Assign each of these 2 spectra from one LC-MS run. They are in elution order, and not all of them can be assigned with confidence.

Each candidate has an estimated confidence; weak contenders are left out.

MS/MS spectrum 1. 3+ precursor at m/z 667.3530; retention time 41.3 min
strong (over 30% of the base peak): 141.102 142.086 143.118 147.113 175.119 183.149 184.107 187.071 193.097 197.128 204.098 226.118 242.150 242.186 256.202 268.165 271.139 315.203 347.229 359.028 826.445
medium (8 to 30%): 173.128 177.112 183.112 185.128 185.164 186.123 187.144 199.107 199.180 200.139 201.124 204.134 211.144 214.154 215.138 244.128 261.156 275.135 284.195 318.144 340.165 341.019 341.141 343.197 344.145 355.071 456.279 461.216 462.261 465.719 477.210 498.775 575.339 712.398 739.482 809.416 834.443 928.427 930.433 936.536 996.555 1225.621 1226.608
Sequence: unknown

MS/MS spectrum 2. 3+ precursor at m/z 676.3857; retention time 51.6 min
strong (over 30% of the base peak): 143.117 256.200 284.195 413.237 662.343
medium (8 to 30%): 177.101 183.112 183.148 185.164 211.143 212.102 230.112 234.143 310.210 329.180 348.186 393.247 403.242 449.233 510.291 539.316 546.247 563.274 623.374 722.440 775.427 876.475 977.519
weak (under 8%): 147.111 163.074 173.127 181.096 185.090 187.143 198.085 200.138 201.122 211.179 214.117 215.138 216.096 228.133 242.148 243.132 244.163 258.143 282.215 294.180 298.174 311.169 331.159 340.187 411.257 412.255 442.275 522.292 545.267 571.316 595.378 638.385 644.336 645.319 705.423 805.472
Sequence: [+57.0215]-LLEPLVTQVTTLVNTNSK
Probability correct: 0.75
Could also be: something else (0.25)
Fragment annotation: a1 = 143.12 | y1 = 147.11 | internal VT-CO = 173.13 | internal VT-H2O = 183.11 | internal PL-CO = 183.15 | internal TL-CO = 187.14 | internal NT-H2O = 198.09 | internal QV-CO = 200.14 | internal VT = 201.12 | internal PL = 211.14 | internal TQ-H2O = 212.10 | internal VN = 214.12 | internal TL = 215.14 | internal NT = 216.10 | internal QV = 228.13 | internal TQ = 230.11 | y2 = 234.14 | internal LE = 243.13 | a2 = 256.20 | b2 = 284.20 | internal PLV = 310.21 | internal VTQ-H2O = 311.17 | internal VTQ = 329.18 | y3-NH3 = 331.16 | internal LEP = 340.19 | y3 = 348.19 | internal PLVT = 411.26 | b3 = 413.24 | y4 = 449.23 | b4 = 510.29 | internal PLVTQ = 539.32 | y5-H2O = 545.27 | y5-NH3 = 546.25 | y5 = 563.27 | a5 = 595.38 | b5 = 623.37 | internal PLVTQV = 638.39 | y6-H2O = 644.34 | y6-NH3 = 645.32 | y6 = 662.34 | b6 = 722.44 | y7 = 775.43 | b7-H2O = 805.47 | y8 = 876.48 | y9 = 977.52

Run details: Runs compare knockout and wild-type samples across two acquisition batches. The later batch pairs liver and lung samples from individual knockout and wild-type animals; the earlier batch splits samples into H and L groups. Recorded for this sample: genotype: wild type. Proteins were digested with trypsin. Fragmented by HCD.